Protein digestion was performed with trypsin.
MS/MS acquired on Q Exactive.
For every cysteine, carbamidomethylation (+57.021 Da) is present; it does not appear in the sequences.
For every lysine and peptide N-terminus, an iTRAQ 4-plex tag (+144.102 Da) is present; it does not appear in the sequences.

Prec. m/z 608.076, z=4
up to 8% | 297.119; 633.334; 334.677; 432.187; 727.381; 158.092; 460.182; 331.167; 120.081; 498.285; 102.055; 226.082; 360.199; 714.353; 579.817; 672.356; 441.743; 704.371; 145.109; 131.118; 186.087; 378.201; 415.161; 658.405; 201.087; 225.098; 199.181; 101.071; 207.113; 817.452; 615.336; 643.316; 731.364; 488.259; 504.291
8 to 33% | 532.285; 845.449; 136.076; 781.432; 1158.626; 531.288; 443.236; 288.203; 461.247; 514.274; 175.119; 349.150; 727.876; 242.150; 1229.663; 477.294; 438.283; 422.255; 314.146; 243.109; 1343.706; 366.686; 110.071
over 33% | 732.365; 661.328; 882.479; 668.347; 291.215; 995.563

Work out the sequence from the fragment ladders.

Precursor m/z 608.076 at 4+ works out to 2428.275 Da neutral mass.

With water plus a proton (19.018) as the starting point, the y ladder from the C-terminus reads:
y1 175.119: +156.101 = R
y2 288.203: +113.084 = L/I
y4 531.288: +243.085 = possibly D + Q, or E + N, or G + W (order not shown)
y5 668.347: +137.059 = H
y6 781.432: +113.085 = L/I
y7 882.479: +101.047 = T
y8 995.563: +113.084 = L/I
y9 1158.626: +163.063 = Y
y10 1229.663: +71.037 = A
y11 1343.706: +114.043 = N
Step from the last y ion to MH+: 1085.58 = an unread stretch

b ladder as read from the N-terminus, with a proton (1.007) as the base:
b? 360.199: +359.192 = possibly N + T, or Q + S, after taking off the terminal +144.10 (order not shown)
b? 461.247: +101.048 = T
b? 532.285: +71.038 = A
b? 661.328: +129.043 = E
b? 732.365: +71.037 = A
b? 845.449: +113.084 = L/I

The complement of y 1343.706 lies 241.13 from b 845.449: possibly L/I + Q (order not shown)

The steps fix {359.192}TAEAL{241.13}NAYLTLH{243.085}LR, where a mass stands for residues that they leave open. L = Leu or Ile.

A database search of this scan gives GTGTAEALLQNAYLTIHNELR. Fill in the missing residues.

359.192 Da is (+144.10)-GTG, whose residues add up to 359.193.
241.13 Da is LQ, whose residues add up to 241.143.
243.085 Da is NE, whose residues add up to 243.086.
Calculated mass 2428.283 Da; observed 2428.275 Da.

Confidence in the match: 99%
Fragment matches:
* 101.071 = Imm-Q
* 102.055 = Imm-E
* 110.071 = Imm-H
* 136.076 = Imm-Y
* 145.109 = whole tag
* 158.092 = y1-NH3+
* 175.119 = y1+
* 186.087 = internal NA
* 201.087 = internal AE
* 242.150 = internal LQ
* 243.109 = internal QN
* 288.203 = y2+
* 314.146 = internal QNA
* 334.677 = y5++
* 349.150 = internal NAY
* 360.199 = b3+
* 378.201 = internal YLT
* 441.743 = y7++
* 443.236 = b4-H2O+
* 461.247 = b4+
* 498.285 = y8++
* 504.291 = a5+
* 514.274 = b5-H2O+
* 531.288 = y4+
* 532.285 = b5+
* 579.817 = y9++
* 615.336 = y10++
* 633.334 = a6+
* 643.316 = b6-H2O+
* 661.328 = b6+
* 668.347 = y5+
* 672.356 = y11++
* 704.371 = a7+
* 714.353 = b7-H2O+
* 727.381 = y12-H2O++
* 727.876 = y12-NH3++
* 732.365 = b7+
* 781.432 = y6+
* 817.452 = a8+
* 845.449 = b8+
* 882.479 = y7+
* 995.563 = y8+
* 1158.626 = y9+
* 1229.663 = y10+
* 1343.706 = y11+